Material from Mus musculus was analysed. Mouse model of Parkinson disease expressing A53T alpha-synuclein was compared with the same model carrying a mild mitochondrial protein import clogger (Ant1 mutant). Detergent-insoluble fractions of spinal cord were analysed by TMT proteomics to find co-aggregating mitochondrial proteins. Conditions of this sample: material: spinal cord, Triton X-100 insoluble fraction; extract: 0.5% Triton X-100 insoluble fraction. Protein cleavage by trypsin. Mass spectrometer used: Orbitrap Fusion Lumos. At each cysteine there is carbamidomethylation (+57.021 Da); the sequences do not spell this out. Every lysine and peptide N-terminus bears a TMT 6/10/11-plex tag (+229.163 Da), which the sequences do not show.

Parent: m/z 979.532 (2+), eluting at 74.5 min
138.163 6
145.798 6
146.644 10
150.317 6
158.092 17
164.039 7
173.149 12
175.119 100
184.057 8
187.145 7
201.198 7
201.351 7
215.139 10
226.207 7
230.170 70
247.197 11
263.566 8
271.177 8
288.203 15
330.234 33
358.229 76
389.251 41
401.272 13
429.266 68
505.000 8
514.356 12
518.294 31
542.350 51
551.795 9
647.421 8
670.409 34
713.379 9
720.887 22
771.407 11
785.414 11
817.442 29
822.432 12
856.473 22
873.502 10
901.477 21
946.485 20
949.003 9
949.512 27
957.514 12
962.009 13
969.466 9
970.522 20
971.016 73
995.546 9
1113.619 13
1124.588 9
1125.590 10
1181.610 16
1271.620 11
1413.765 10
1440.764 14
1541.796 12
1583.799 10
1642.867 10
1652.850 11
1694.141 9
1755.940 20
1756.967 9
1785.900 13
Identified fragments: y1 at 175.12, b1 at 358.23, prec-NH3 2+ at 971.02, tag ion at 230.17, b2 at 429.27, b3 at 542.35, y3 at 389.25, b4 at 670.41, a1 at 330.23, y4 at 518.29, y7 at 817.44, b11 2+ at 720.89, b6 at 856.47, prec-H2O 2+ at 970.52, y8 at 946.49, y1-NH3 at 158.09, b9-NH3 at 1181.61, y2 at 288.20, b11 at 1440.76, a2 at 401.27, a3 at 514.36, b12 2+ at 785.41, y11-NH3 at 1271.62, b13-H2O at 1652.85, y14-NH3 at 1583.80, b8-NH3 iso1 at 1125.59, internal-TL at 215.14, b7-NH3 at 995.55, b8-NH3 at 1124.59, y9 2+ at 551.80, y2-NH3 at 271.18, internal-TL-CO at 187.15
Sequence: QALQGEREGLEETLR
Conf.: 0.99
PTMs: only the fixed ones; Cleavages seen: 11 of 14; From protein: Neurofilament light polypeptide (Nefl, P08551); Location: 158-172; Organism: Mus musculus; Precursor neutral mass: 1957.049 Da